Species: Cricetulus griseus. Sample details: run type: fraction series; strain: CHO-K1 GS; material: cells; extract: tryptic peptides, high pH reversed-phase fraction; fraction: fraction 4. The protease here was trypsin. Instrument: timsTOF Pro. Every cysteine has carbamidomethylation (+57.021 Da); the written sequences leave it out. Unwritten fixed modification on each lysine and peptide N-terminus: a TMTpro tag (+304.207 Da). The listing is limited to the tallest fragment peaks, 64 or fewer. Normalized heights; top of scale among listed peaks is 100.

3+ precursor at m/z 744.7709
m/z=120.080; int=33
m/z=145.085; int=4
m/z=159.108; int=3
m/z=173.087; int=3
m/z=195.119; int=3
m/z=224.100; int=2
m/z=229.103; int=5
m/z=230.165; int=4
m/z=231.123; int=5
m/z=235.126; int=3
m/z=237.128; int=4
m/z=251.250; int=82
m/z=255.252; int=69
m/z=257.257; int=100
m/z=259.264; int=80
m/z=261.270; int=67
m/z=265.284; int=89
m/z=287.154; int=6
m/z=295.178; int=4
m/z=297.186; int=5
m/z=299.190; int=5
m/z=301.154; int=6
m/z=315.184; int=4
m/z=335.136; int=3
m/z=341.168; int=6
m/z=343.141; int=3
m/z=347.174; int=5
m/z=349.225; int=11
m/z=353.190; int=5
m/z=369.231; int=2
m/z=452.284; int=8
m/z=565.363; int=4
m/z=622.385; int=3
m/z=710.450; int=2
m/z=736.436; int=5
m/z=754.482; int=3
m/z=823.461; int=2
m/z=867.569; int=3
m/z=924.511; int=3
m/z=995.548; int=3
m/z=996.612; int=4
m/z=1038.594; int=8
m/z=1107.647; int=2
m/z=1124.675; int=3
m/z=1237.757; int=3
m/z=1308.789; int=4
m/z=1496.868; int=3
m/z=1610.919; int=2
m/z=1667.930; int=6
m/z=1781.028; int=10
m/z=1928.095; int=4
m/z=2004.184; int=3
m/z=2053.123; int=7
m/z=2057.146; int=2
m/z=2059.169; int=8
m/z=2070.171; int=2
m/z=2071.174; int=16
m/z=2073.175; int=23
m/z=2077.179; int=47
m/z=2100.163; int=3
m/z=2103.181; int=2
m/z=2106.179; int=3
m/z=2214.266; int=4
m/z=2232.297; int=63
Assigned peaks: 2232.297: precursor; 120.080: immonium F; 1781.028: y13; 452.284: b1; 1667.930: y12; 736.436: b4; 565.363: b2; 996.612: y5; 1308.789: y8; 1237.757: y7; 867.569: y4; 754.482: y3; 1496.868: y10; 1124.675: y6; 622.385: b3; 924.511: b6; 995.548: b7; 1107.647: y6-NH3; 369.231: y3-NH3^2; 823.461: b5; 1610.919: y11
Top candidate: FIGNSTAIQELFKR
Confidence: good
Competing matches: none
Modified residues: only the fixed ones
Monoisotopic mass: 2231.2923 Da
Mass error: -0.7 ppm
Share of listed intensity explained: 19%
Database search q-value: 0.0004
Order taken from the database: F12-R14